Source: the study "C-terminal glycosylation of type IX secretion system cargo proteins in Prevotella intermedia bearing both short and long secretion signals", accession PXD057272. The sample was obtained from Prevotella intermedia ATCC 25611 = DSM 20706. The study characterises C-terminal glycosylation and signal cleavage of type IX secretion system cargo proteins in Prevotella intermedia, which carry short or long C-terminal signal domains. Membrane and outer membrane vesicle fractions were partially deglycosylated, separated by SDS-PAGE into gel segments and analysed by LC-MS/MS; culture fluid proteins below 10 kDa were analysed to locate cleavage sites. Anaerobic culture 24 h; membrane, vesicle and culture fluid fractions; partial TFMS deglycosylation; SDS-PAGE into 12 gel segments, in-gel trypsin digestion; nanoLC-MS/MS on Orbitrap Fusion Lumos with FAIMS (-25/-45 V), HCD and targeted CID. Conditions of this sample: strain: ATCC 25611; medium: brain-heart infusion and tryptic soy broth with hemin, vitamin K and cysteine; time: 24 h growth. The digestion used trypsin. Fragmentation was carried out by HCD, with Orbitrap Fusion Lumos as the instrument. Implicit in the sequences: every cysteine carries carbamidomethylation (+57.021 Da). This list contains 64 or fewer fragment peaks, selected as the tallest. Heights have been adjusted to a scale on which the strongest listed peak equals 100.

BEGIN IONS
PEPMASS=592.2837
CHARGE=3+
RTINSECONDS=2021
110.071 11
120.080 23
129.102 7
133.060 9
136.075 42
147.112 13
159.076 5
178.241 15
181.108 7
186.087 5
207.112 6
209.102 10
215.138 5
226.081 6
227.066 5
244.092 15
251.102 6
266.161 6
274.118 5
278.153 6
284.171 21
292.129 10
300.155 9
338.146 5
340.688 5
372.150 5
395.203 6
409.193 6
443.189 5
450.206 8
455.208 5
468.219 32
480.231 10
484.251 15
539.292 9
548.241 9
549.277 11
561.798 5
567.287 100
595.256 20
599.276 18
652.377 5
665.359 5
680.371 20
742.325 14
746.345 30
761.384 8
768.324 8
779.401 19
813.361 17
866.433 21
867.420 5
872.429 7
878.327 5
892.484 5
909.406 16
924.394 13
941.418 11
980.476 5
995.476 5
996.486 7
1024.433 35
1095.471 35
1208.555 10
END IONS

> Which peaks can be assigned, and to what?
y_1 +K 147.11, y_2 +H 284.17, y_3++ +E 207.11, y_4 +A 484.25, y_5 +D 599.28, y_6 +F 746.35, y_7 +Y 909.41, y_7++ 455.21, y_8 +D 1024.43, y_9 +A 1095.47, y_9++ 548.24, y_10 +I 1208.56, b_2 +HA 209.10, b_5 +STA 468.22, b_6 +V 567.29, b_7 +I 680.37, b_7++ 340.69, b_9 +AD 866.43, y_1-H2O 129.10, y_2-H2O 266.16, y_3-H2O 395.20, b_5-H2O 450.21, b_6-H2O 549.28, a_2 181.11, a_6 539.29, a_7 652.38, internal AS 159.08, internal IAD 300.16, internal AEH 338.15, immonium H 110.07, immonium F 120.08, immonium Y 136.08

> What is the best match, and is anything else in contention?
{"HASTAVIADYFDAEHK": 0.99}
Further peaks fit a co-eluting peptide: DQQAFDAMMK, charge 2, m/z 592.76; its peaks: b_2 244.09, y_2 278.15, b_3 372.15, y_3 409.19, b_4 443.19, y_4 480.23, y_5 595.26, y_6 742.33, y_7 813.36, y_8 941.42